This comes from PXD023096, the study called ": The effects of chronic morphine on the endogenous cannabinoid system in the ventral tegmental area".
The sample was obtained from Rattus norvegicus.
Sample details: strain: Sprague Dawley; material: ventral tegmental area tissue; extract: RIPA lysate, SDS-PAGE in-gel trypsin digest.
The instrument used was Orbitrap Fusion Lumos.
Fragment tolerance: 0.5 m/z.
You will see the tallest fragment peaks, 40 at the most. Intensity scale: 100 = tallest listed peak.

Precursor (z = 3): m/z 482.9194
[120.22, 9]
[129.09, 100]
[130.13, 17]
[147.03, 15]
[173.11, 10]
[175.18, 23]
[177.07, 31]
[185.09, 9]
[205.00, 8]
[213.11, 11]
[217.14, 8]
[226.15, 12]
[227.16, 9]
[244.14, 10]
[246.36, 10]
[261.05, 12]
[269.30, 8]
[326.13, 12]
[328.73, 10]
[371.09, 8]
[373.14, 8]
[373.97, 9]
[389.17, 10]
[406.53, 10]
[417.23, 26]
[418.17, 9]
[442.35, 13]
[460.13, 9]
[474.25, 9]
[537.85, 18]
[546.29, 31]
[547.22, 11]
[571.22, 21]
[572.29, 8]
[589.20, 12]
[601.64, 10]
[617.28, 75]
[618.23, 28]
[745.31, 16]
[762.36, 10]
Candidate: (ac)-SDKSELKAELER
ID confidence: confident
Molecular formula: C60H103N17O24
Theoretical neutral mass: 1445.7362 Da
Error: +0.1 ppm
Bond coverage: 8 of 11
From protein: Cytoplasmic dynein 1 intermediate chain 2 (Dync1i2, Q62871)
Residues: 2-13
Protein's organism: Rattus norvegicus
Measured neutral mass: 1445.736 Da
Assigned peaks:
[120.22, 9] (n/a)
[129.09, 100] (n/a)
[130.13, 17] (n/a)
[147.03, 15] (n/a)
[173.11, 10] (n/a)
[175.18, 23] (y1)
[177.07, 31] (n/a)
[185.09, 9] (n/a)
[205.00, 8] (n/a)
[213.11, 11] (n/a)
[217.14, 8] (a2)
[226.15, 12] (n/a)
[227.16, 9] (n/a)
[244.14, 10] (n/a)
[246.36, 10] (n/a)
[261.05, 12] (n/a)
[269.30, 8] (n/a)
[326.13, 12] (n/a)
[328.73, 10] (n/a)
[371.09, 8] (n/a)
[373.14, 8] (b3)
[373.97, 9] (n/a)
[389.17, 10] (n/a)
[406.53, 10] (n/a)
[417.23, 26] (y3)
[418.17, 9] (y3 iso1)
[442.35, 13] (b8-H2O++)
[460.13, 9] (b4)
[474.25, 9] (n/a)
[537.85, 18] (y9++)
[546.29, 31] (y4)
[547.22, 11] (y4 iso1)
[571.22, 21] (b5-H2O)
[572.29, 8] (n/a)
[589.20, 12] (b5)
[601.64, 10] (n/a)
[617.28, 75] (y5)
[618.23, 28] (y5 iso1)
[745.31, 16] (y6)
[762.36, 10] (n/a)